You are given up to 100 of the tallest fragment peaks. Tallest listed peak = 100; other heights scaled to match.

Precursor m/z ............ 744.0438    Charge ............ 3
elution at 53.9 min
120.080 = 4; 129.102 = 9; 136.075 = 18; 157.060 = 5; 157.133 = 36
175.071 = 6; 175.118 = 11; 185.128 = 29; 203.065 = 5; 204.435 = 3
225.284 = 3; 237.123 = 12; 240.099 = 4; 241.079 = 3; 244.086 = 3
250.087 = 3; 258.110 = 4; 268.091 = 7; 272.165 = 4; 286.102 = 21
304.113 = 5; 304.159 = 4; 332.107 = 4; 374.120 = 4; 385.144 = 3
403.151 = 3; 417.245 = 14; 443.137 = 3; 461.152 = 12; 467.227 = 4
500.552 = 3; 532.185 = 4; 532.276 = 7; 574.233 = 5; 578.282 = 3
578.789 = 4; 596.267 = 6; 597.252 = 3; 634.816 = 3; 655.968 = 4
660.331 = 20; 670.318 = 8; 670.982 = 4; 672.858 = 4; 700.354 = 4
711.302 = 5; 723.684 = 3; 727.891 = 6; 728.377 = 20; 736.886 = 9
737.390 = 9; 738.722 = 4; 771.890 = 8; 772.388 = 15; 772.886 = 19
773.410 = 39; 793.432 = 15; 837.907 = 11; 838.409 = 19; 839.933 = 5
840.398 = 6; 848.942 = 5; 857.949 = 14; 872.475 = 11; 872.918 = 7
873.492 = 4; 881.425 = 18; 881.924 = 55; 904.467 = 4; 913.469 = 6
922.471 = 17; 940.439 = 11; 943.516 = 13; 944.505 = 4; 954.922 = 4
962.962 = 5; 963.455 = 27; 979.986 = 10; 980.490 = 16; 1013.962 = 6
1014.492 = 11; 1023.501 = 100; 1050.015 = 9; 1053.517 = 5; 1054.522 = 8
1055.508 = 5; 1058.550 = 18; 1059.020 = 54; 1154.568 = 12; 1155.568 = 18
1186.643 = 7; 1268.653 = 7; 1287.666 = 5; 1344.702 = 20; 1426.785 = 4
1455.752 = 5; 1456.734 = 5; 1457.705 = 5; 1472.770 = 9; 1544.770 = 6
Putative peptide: IASDEEIQGTKDAVIQDLER (near certain)
Calculated monoisotopic mass: 2229.1125 Da | Organism: Homo sapiens | Measured neutral mass: 2229.110 Da
Fragment annotation: y_1 +R (175.118) | y_2 +E (304.159) | y_3 +L (417.245) | y_4 +D (532.276) | y_5 +Q (660.331) | y_6 +I (773.410) | y_7 +V (872.475) | y_8 +A (943.516) | y_9 +D (1058.550) | y_10 +K (1186.643) | y_12 +GT (1344.702) | y_12^2+ (672.858) | y_13 +Q (1472.770) | y_13^2+ (736.886) | y_14^2+ +I (793.432) | y_15^2+ +E (857.949) | y_16^2+ +E (922.471) | y_17^2+ +D (979.986) | y_18^2+ +S (1023.501) | y_19^2+ +A (1059.020) | b_2 +IA (185.128) | b_14 (1457.705) | y_13-NH3 (1455.752) | y_13-H2O^2+ (727.891) | y_13-NH3^2+ (728.377) | y_15-H2O^2+ (848.942) | y_16-H2O^2+ (913.469) | y_18-H2O^2+ (1014.492) | y_19-H2O^2+ (1050.015) | b_11-H2O (1154.568) | b_11-NH3^2+ (578.282) | a_2 (157.133) | internal SD-CO (175.071) | internal SD (203.065) | internal SDE (332.107) | internal DEE (374.120) | internal SDEE (461.152) | b_11-NH3^2+ iso1 (578.789) | y_13^2+ iso1 (737.390) | y_17^2+ iso1 (980.490)

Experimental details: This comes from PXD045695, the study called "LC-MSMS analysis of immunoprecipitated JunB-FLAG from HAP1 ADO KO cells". This sample is of Homo sapiens origin. Flag-Trap immunoprecipitation of JUNB-FLAG, on-bead reduction (DTT), alkylation (chloroacetamide), overnight Arg-C digestion, C18 desalting; nanoLC (Ultimate 3000, EASY-spray) coupled to Orbitrap Eclipse, label-free DDA. Sample conditions: strain: HAP1; material: cells; genotype: ADO knockout, transfected with JUNB-FLAG plasmid; health: chronic myelogenous leukemia derived cell line; treatment: non-targeting control siRNA; dose: 25 nM siRNA; medium: IMDM; extract: JUNB-FLAG immunoprecipitation (Flag-Trap), Arg-C digest. Precursors were fragmented using HCD; instrument: Orbitrap Eclipse.